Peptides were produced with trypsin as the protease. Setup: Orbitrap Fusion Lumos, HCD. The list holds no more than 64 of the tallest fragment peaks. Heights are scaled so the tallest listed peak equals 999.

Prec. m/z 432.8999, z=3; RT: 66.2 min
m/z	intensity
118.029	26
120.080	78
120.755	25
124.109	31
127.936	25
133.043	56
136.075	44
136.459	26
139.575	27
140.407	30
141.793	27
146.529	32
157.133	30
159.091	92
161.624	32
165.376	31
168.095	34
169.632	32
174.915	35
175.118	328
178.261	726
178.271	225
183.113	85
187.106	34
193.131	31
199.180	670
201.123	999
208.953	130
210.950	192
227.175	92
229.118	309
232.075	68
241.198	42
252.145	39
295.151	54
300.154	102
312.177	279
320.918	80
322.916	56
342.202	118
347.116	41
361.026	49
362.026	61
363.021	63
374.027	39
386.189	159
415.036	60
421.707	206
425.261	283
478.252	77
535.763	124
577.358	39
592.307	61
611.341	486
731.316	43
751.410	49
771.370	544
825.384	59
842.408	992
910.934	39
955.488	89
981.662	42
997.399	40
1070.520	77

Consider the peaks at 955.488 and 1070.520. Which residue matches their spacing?
The separation is 115.032, consistent with aspartate (D) at residue mass 115.027.

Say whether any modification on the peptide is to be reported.
The answer is yes: carbamidomethylation on C6.

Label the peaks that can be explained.
175.118 y1, 312.177 y2, 425.261 y3, 611.341 y4, 771.370 y5, 386.189 y5++, 842.408 y6, 421.707 y6++, 955.488 y7, 478.252 y7++, 1070.520 y8, 535.763 y8++, 592.307 y9++, 227.175 b2, 342.202 b3, 295.151 y2-NH3, 825.384 y6-NH3, 199.180 a2, 201.123 internal LD-CO, 229.118 internal LD, 232.075 internal AC(+57.02), 300.154 internal DIA, 347.116 internal C(+57.02)W, 133.043 imm(C(cam)), 159.091 imm(W)

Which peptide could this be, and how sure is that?
  LLDIAC(+57.02)WLHR (99%)

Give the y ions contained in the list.
y1, y2, y3, y4, y5, y6, y7, y8 and y9.